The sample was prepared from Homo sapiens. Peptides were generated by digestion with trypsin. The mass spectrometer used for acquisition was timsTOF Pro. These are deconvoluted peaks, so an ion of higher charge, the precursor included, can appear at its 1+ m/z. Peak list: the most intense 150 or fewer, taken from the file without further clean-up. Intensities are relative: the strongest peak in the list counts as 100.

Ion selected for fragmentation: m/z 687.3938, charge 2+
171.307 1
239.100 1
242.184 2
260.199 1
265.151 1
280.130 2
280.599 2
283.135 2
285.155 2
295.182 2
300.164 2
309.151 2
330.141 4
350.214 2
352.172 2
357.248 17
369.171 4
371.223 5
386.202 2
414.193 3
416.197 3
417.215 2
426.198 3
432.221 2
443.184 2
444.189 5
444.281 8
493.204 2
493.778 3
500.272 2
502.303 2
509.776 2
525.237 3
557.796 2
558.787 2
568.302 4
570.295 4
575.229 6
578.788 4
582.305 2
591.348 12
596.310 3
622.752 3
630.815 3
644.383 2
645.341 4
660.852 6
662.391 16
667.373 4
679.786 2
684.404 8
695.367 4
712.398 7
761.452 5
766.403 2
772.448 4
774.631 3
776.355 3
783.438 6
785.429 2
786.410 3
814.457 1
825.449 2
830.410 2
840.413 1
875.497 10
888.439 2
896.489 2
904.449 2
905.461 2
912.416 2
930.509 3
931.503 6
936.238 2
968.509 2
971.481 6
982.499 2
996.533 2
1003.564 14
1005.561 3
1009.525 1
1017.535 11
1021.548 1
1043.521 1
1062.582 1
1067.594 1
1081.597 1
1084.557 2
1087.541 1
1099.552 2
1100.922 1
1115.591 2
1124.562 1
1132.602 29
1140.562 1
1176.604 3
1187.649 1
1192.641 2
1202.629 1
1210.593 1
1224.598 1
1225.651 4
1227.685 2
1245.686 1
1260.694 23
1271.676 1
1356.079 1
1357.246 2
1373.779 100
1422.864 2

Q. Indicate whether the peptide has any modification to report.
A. No, none.

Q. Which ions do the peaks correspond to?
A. 260.199 = y2 +LK, 357.248 = y3 +P, 444.281 = y4 +S, 591.348 = y5 +F, 662.391 = y6 +A, 761.452 = y7 +V, 875.497 = y8 +N, 1003.564 = y9 +Q, 1132.602 = y10 +E, 1260.694 = y11 +K, 242.184 = b2 +LK, 371.223 = b3 +E, 712.398 = b6 +QNV, 783.438 = b7 +A, 930.509 = b8 +F, 1017.535 = b9 +S, 557.796 = b10++ +P, 1227.685 = b11 +L, 644.383 = y6-H2O, 493.778 = y9-NH3++, 1115.591 = y10-NH3, 596.310 = b5-NH3, 695.367 = b6-NH3, 766.403 = b7-NH3, 500.272 = b9-H2O++, 684.404 = a6, 1373.779 = parent, 285.155 = NVA internal, 386.202 = KEQ internal, 432.221 = NVAF internal

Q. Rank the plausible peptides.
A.
1. LKEQNVAFSPLK 0.99

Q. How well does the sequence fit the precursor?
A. The expected m/z is 687.3930, making the error +1.2 ppm.